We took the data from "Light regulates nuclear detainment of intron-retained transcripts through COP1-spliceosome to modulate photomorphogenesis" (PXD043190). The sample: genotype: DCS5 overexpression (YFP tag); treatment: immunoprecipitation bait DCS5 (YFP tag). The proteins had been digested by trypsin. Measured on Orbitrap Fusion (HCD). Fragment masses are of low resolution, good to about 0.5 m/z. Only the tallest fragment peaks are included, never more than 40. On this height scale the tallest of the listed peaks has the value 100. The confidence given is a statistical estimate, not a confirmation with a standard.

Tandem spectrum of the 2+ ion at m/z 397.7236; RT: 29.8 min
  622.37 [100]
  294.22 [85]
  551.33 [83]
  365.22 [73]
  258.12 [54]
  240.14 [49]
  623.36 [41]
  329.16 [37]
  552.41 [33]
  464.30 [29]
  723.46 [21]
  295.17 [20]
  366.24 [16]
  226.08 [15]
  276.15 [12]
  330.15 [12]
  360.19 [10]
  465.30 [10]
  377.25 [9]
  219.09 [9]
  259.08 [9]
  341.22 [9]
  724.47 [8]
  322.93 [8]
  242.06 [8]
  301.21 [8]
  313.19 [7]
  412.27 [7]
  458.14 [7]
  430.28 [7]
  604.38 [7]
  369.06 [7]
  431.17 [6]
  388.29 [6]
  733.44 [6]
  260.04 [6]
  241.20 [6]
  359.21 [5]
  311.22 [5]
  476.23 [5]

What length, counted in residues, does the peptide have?
8 amino acid residues.

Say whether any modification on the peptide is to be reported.
Negative.

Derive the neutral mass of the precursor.
It comes to 793.433 Da, via (m/z − 1.00728) × 2.

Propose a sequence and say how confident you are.
1) ATASVAFK: 99%

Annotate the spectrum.
y6 622.37
y2 294.22
y5 551.33
y3 365.22
y6+i 623.36
y5+i 552.41
y4 464.30
y7 723.46
y3+i 366.24
b3-18 226.08
y2-18 or y5^2 276.15
y4+i 465.30
y7+i 724.47
b4-18 313.19
b5-18 412.27
b5 430.28
y6-18 604.38

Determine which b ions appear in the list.
b5.

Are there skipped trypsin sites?
No.